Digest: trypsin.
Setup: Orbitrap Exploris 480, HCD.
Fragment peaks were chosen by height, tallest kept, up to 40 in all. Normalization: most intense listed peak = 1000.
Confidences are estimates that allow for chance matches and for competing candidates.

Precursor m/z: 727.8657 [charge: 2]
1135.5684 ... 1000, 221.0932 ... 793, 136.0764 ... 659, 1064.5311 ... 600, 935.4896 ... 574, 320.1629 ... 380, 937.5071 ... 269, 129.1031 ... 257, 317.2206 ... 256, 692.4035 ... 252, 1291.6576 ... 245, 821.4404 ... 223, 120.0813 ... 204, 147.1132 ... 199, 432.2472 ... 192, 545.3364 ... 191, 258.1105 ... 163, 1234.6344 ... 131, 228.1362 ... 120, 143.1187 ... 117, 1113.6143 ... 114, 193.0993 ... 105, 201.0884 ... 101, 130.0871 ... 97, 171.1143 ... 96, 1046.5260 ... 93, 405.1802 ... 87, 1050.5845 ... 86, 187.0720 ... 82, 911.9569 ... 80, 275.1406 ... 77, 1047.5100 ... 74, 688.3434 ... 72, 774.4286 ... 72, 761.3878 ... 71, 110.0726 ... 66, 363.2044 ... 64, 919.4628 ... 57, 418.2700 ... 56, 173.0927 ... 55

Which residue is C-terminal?
Lysine, K.

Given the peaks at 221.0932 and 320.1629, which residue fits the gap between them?
The spacing comes out at 99.0697. That corresponds to valine (V), residue mass 99.0684.

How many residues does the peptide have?
Its length is 13 residues.

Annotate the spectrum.
147.1132 (y1 +K), 317.2206 (y3 +GL), 432.2472 (y4 +D), 545.3364 (y5 +L), 692.4035 (y6 +F), 821.4404 (y7 +E), 935.4896 (y8 +N), 1064.5311 (y9 +E), 1135.5684 (y10 +A), 1234.6344 (y11 +V), 1291.6576 (y12 +G), 221.0932 (b2 +YG), 320.1629 (b3 +V), 129.1031 (y1-H2O), 130.0871 (y1-NH3), 1046.5260 (y9-H2O), 1047.5100 (y9-NH3), 193.0993 (a2), 143.1187 (internal VA-CO), 171.1143 (internal VA), 173.0927 (internal AE-CO), 201.0884 (internal AE), 228.1362 (internal GVA), 120.0813 (imm(F)), 136.0764 (imm(Y))

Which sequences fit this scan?
YGVAENEFLDGLK
Match confidence: almost certain
Further peaks fit a co-eluting peptide: ADAFIYDQISIAK (2+), giving 187.0720 (b2), 258.1105 (b3), 405.1802 (b4), 418.2700 (y4), 937.5071 (y8), 1050.5845 (y9)